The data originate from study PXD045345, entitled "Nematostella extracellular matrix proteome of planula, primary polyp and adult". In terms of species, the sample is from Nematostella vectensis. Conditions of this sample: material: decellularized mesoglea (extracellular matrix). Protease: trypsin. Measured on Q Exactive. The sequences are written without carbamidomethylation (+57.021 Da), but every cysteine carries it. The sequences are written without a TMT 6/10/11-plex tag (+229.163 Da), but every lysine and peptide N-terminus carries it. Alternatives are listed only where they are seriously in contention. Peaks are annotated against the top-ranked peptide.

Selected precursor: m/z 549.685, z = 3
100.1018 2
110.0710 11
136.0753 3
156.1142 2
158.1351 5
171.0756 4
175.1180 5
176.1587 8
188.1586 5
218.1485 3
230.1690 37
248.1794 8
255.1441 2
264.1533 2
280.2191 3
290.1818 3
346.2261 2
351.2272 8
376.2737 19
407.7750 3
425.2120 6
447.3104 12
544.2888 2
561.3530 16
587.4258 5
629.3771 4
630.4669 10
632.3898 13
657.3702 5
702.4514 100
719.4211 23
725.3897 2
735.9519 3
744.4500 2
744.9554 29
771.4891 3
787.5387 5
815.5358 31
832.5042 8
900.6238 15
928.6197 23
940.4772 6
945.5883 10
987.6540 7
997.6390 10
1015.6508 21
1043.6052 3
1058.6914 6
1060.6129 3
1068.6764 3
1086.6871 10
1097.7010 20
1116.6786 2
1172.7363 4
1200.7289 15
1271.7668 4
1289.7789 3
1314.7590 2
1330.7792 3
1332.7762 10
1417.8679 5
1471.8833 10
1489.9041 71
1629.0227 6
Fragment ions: 230.1690 is cleaved tag; 376.2737 is y1; 447.3104 is y2; 561.3530 is y3; 587.4258 is b1; 632.3898 is y4; 702.4514 is b2; 719.4211 is y5; 787.5387 is a3; 815.5358 is b3; 832.5042 is y6; 900.6238 is a4; 928.6197 is b4; 945.5883 is y7; 987.6540 is a5; 997.6390 is b5-H2O; 1015.6508 is b5; 1058.6914 is a6; 1060.6129 is y8; 1068.6764 is b6-H2O; 1086.6871 is b6; 1172.7363 is a7; 1200.7289 is b7; 1271.7668 is b8
Top hit: KDLLSANAK (99%)
PTMs: only the fixed ones
Molecular formula: C65[13C]12H134N15[15N]3O20
Calculated monoisotopic mass: 1646.0335 Da
Explained intensity: 58%
Bonds covered: 8 of 8
Species: Nematostella vectensis